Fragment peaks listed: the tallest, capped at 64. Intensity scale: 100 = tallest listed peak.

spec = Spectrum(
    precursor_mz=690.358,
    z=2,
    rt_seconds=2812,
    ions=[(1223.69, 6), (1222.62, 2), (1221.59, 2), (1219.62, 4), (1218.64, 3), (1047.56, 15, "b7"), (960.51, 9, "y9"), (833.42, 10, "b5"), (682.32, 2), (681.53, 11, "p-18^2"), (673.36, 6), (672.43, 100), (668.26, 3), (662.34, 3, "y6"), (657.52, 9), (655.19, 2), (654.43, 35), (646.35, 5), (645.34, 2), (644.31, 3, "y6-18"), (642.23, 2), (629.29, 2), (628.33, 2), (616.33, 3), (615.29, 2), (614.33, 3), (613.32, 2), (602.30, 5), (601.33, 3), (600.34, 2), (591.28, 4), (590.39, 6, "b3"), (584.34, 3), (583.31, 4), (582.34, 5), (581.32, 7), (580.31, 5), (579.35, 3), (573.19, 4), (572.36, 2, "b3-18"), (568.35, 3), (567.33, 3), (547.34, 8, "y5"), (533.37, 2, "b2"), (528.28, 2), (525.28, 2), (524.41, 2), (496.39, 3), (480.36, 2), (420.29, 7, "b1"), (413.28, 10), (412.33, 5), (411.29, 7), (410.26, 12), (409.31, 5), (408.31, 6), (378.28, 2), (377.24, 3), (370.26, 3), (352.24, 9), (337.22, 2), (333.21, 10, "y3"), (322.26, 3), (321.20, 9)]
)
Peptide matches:
1. [TMTpro]-DLGQDVDTGR	0.98
Molecular formula: C50[13C]7H95N15[15N]2O22
Share of listed intensity explained: 20%
Backbone bonds with an ion: 6 of 9
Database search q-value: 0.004
Precursor neutral mass: 1378.701 Da
Residues whose order the peaks leave open: V6-D7, T8-R10

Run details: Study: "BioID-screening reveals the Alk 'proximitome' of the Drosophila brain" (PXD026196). Sample species: Drosophila melanogaster. Sample details: material: larval brain; extract: streptavidin pull-down of biotinylated proteins. enzyme=trypsin. MS/MS on Orbitrap Fusion Lumos, fragmentation by CID. The fragment scans are low resolution (about ±0.5 m/z).